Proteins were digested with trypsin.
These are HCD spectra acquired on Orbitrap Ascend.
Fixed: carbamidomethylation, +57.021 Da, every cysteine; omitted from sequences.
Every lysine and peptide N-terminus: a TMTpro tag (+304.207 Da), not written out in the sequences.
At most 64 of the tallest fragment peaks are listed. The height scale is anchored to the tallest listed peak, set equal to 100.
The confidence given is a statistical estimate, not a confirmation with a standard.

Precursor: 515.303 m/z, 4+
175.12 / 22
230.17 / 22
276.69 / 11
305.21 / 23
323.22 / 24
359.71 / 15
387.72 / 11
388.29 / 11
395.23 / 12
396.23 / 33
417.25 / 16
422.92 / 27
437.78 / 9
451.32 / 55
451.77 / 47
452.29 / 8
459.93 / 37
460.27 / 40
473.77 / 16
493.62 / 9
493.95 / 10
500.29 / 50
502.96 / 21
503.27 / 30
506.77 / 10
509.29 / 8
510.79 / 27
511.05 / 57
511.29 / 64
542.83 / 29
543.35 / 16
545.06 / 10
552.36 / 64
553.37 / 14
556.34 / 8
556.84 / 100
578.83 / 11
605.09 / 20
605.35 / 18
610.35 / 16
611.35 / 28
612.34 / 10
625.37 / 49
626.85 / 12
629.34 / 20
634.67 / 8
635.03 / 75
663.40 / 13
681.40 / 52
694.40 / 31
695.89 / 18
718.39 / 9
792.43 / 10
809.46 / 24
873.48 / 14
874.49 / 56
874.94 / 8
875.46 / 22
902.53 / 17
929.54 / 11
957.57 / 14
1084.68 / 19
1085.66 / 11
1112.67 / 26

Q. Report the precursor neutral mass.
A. Taking the proton mass 1.00728 off the m/z and then multiplying by 4 gives 2057.183 Da.

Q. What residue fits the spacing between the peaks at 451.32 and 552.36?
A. A difference of 101.04 is observed; it matches threonine (T), residue mass 101.05.

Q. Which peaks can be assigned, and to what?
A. 276.69 = y2²⁺; 305.21 = cleaved tag; 359.71 = b3²⁺; 395.23 = b4²⁺; 396.23 = y4-H2O²⁺; 417.25 = b8³⁺; 451.32 = y1; 451.77 = b5²⁺; 459.93 = b9³⁺; 460.27 = b9³⁺+i; 473.77 = y5²⁺; 500.29 = b6²⁺; 502.96 = b10³⁺; 511.05 = prec-NH3⁴⁺; 552.36 = y2; 556.84 = b7²⁺; 578.83 = y7²⁺; 625.37 = b8²⁺; 663.40 = y3-H2O; 681.40 = y3; 792.43 = y4-NH3; 809.46 = y4; 902.53 = b5; 1084.68 = a7; 1112.67 = b7

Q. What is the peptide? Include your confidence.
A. RQEALPLHQETK
Match confidence: good, 90%

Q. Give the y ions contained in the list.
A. y1, y2, y3, y4, y5 and y7.

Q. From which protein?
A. Kinectin (KTN1, Q86UP2, Homo sapiens), residues 190 to 201.

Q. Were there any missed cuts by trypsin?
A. 1; cleavage was missed after R1.

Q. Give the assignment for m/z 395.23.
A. The ion at m/z 395.23 is b4²⁺, corresponding to the first 4 residues (RQEA), charge 2+.